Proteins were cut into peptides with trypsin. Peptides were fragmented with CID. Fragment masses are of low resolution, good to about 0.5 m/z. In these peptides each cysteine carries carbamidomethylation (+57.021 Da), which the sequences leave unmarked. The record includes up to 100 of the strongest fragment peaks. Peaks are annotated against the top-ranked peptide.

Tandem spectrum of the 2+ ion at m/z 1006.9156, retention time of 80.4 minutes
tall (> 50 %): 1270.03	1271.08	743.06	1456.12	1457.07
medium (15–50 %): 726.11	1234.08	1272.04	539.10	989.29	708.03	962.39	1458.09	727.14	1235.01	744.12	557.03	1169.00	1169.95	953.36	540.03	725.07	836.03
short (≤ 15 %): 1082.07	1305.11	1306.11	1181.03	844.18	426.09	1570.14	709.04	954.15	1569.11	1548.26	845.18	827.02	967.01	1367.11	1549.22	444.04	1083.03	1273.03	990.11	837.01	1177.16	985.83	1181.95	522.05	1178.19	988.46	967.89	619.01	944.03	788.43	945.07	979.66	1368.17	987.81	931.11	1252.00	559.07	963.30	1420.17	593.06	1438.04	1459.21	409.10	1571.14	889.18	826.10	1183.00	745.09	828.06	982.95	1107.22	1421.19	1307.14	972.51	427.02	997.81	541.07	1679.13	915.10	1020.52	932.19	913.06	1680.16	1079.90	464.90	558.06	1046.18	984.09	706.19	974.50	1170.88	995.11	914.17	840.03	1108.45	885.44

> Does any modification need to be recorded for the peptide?
Negative.

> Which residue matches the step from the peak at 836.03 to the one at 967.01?
The peaks are 130.98 apart, matching methionine (M) with residue mass 131.04.

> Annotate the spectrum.
ion	m/z
y4	464.90
y5	593.06
y6	708.03
y7	836.03
y8	967.01
y9	1082.07
y10	1169.00
y11	1270.03
y12	1456.12
b4	444.04
b5	557.03
b6	743.06
b7	844.18
b8	931.11
b9	1046.18
b10	1177.16
b11	1305.11
b12	1420.17
b13	1548.26
b4-H2O	426.09
b5-H2O	539.10
b6-H2O	725.07
b6-NH3	726.11
b7-H2O	826.10
b7-NH3	827.02
b8-H2O	913.06
p-H2O++	997.81
b5 isotope	558.06
y6 isotope	709.04
b6-NH3 isotope	727.14
b6 isotope	744.12
b7-NH3 isotope	828.06
y7 isotope	837.01
y8 isotope	967.89
y9 isotope	1083.03
y10 isotope	1169.95
b10 isotope	1178.19
y11 isotope	1271.08
b11 isotope	1306.11
b12 isotope	1421.19
y12 isotope	1457.07
b13 isotope	1549.22

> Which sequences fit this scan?
- DNLTLWTSDMQDQMDEA (confidence 99%)

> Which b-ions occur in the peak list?
b4, b5, b6, b7, b8, b9, b10, b11, b12 and b13.

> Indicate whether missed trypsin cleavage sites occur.
There are none.

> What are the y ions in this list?
y4, y5, y6, y7, y8, y9, y10, y11 and y12.